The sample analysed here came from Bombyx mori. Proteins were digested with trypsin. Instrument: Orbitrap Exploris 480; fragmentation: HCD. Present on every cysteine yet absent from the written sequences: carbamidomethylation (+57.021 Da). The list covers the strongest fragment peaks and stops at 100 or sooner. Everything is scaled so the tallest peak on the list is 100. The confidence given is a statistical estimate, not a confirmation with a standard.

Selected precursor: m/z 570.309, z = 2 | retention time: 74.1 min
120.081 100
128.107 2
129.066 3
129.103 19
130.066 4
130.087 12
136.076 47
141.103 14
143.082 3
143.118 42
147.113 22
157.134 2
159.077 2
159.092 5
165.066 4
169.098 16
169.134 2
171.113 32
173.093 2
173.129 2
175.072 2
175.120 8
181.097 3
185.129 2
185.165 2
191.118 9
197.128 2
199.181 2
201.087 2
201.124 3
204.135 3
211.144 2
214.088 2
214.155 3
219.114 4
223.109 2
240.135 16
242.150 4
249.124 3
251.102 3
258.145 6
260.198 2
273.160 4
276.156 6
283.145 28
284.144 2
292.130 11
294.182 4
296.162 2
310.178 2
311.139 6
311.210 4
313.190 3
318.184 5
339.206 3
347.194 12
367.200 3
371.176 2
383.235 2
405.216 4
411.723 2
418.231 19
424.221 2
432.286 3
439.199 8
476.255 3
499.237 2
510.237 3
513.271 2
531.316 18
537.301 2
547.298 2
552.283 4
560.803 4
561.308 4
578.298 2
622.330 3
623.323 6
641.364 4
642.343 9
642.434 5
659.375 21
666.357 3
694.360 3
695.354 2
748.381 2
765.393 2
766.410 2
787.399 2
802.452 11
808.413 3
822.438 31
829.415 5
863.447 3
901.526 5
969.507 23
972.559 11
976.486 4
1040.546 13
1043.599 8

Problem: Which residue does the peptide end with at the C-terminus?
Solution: That is lysine (K).

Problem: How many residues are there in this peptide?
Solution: The peptide has 10 residues.

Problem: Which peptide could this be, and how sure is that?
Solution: VAFYQLAAEK
Conf.: 0.99
Other contenders: none found

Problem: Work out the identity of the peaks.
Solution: 120.081 [Imm-F], 129.103 [y1-H2O], 130.087 [y1-NH3], 136.076 [Imm-Y], 143.082 [int. AA], 143.118 [a2], 147.113 [y1], 157.134 [int. LA-CO], 171.113 [b2], 173.093 [int. AE-CO], 185.129 [int. LA], 191.118 [int. AF-CO], 201.087 [int. AE], 214.155 [int. QL-CO], 219.114 [int. AF], 242.150 [int. QL], 258.145 [y2-H2O], 276.156 [y2], 283.145 [int. FY-CO], 292.130 [int. YQ], 311.139 [int. FY], 313.190 [int. QLA], 318.184 [b3], 347.194 [y3], 405.216 [int. YQL], 411.723 [y7 2+], 418.231 [y4], 439.199 [int. FYQ], 476.255 [y8-H2O 2+], 510.237 [int. AFYQ], 531.316 [y5], 552.283 [int. FYQL], 561.308 [precursor-H2O 2+], 641.364 [y6-H2O], 642.343 [y6-NH3], 659.375 [y6], 822.438 [y7], 969.507 [y8], 976.486 [b9-NH3], 1040.546 [y9]

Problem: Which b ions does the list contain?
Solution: b2 and b3.

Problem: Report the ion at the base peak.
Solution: At m/z 120.081 the ion is Imm-F, which denotes the immonium ion of phenylalanine.

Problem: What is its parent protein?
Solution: Tyrosine-protein phosphatase non-receptor type 23 (A0A8R2HT77), residues 276 to 285; number of other genes with the same peptide: 1.